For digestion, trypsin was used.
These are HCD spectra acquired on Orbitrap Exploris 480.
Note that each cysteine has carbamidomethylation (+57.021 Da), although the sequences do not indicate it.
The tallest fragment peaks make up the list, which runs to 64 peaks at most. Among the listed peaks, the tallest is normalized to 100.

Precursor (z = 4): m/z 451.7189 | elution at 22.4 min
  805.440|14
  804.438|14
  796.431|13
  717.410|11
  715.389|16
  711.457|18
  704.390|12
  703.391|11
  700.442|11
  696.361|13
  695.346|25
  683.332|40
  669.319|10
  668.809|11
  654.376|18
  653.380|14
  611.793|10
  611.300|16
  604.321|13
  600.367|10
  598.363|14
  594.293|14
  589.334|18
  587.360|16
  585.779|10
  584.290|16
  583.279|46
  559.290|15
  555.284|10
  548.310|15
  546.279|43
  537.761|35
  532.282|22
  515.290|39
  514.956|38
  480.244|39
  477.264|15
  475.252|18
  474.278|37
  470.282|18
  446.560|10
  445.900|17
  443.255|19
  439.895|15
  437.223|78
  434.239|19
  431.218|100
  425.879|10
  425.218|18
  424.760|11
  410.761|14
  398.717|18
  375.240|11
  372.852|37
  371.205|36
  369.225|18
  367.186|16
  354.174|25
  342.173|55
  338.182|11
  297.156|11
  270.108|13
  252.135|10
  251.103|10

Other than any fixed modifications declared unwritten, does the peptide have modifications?
Nope.

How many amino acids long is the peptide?
15 residues in total.

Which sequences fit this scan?
1) KGQGPDFDYLHAHYR (firm)

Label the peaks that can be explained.
342.173 y5++, 583.279 b6, 546.279 y4, 683.332 y5, 480.244 y7++, 371.205 b4, 537.761 y8++, 354.174 b4-NH3, 398.717 y6++, 611.300 y9++, 796.431 y6, 270.108 internal GPD, 668.809 y10++, 338.182 y2, 297.156 b3-NH3